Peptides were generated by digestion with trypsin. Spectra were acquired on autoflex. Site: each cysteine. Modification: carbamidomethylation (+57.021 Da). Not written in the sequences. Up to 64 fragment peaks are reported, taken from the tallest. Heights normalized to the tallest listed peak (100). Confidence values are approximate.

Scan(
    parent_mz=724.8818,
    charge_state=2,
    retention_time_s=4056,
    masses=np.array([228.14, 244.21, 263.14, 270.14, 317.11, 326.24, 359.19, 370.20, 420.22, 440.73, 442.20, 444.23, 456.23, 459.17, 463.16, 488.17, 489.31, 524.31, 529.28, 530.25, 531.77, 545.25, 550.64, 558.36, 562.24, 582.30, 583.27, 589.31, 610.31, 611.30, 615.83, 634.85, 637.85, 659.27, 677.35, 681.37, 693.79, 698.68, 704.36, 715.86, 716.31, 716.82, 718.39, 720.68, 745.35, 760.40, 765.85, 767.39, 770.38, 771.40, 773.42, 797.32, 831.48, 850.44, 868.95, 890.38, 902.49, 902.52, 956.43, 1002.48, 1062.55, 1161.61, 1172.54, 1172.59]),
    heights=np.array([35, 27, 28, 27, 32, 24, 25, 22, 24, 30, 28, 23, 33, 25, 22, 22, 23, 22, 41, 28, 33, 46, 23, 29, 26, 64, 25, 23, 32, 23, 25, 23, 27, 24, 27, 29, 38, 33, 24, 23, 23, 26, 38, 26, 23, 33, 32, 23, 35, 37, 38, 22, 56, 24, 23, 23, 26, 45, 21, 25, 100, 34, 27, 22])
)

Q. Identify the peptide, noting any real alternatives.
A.
#1 SSIVCAICLGLAGK (prob. 0.99)

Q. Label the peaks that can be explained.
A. 558.36 = y6, 718.39 = y7, 831.48 = y8, 902.52 = y9, 1062.55 = y10, 531.77 = y10^2, 1161.61 = y11, 637.85 = y12^2, 681.37 = y13^2, 270.14 = b3-18, 444.23 = int. IVCA

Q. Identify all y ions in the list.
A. y6, y7, y8, y9, y10, y11, y12 and y13.

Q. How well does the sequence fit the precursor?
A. By calculation the m/z is 724.8836, which means an error of -2.5 ppm.